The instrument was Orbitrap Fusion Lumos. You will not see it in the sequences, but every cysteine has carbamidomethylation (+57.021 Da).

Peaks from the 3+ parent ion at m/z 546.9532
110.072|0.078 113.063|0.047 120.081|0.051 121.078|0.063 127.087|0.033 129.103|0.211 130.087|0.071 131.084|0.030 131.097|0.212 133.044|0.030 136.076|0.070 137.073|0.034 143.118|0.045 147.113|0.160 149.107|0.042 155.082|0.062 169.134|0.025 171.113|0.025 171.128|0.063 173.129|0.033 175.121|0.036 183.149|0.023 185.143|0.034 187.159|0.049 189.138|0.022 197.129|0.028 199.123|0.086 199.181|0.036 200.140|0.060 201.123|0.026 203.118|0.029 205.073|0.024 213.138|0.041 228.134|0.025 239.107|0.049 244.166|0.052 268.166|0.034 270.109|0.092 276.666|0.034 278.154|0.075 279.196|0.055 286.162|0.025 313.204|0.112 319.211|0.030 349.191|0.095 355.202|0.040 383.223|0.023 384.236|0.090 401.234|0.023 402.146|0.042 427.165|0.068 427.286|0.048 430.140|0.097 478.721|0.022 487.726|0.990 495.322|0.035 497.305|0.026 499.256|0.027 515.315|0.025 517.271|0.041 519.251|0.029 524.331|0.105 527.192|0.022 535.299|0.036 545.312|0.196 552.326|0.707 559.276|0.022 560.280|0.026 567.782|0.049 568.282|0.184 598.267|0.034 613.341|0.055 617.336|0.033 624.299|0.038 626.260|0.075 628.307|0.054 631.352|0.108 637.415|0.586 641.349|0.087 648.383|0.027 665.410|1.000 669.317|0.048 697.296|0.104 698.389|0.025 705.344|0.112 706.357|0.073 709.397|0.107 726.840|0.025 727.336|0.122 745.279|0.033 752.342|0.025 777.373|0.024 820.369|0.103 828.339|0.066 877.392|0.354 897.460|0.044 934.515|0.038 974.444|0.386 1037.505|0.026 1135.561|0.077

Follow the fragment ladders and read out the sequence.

Neutral precursor mass: 1637.838 Da, from m/z 546.9532 at charge 3+.

y ladder as read from the C-terminus, with water plus a proton (19.018) as the base:
y1 147.113: +128.095 = K
y2 278.154: +131.041 = M
y3 349.191: +71.037 = A
y5 545.312: +196.121 = perhaps P + V (order unknown)
y6 705.344: +160.032 = C(+57.02)
y7 820.369: +115.025 = D
y8 877.392: +57.023 = G
y9 974.444: +97.052 = P
From: last y ion; to: whole peptide (MH+); difference: 664.40 = a stretch that the mass alone does not identify

b fragments, read from the N-terminus, starting with one proton (1.007):
b2 228.134: +227.127 = perhaps A + R, or L/I + N, or Q + V (order unknown)
b3 384.236: +156.102 = R
b5 552.326: +168.090 = perhaps A + P (order unknown)
b6 665.410: +113.084 = L/I
b ion 934.515: +269.105 = a stretch that the mass alone does not identify

Putting the steps together: {227.127}R{168.090}LPGDC{196.121}AMK. This is not a full sequence. Each L may be isoleucine.

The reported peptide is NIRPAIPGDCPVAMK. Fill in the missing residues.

The gap of 227.127 is NI, calculated 227.127.
The gap of 168.090 is PA, calculated 168.090.
The gap of 196.121 is PV, calculated 196.121.
The peptide's calculated mass is 1637.838 Da.

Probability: 99%
Ions assigned: {"int. PG-CO": 127.087, "y1-H2O": 129.103, "y1-NH3": 130.087, "immonium C(cam)": 133.044, "int. VA-CO": 143.118, "y1": 147.113, "int. PG": 155.082, "int. PV-CO": 169.134, "int. VA": 171.113, "int. PV": 197.129, "a2": 200.140, "b2": 228.134, "int. IPG": 268.166, "int. PGD": 270.109, "b5 2+": 276.666, "y2": 278.154, "y3": 349.191, "b3": 384.236, "int. PGDC": 430.140, "y9-H2O 2+": 478.721, "y9 2+": 487.726, "a5": 524.331, "int. PGDCP": 527.192, "b5-NH3": 535.299, "y5": 545.312, "b5": 552.326, "int. PGDCPV": 626.260, "y12 2+": 628.307, "a6": 637.415, "b6-NH3": 648.383, "b6": 665.410, "y6": 705.344, "y13 2+": 706.357, "y7": 820.369, "y8": 877.392, "b9": 934.515, "y9": 974.444}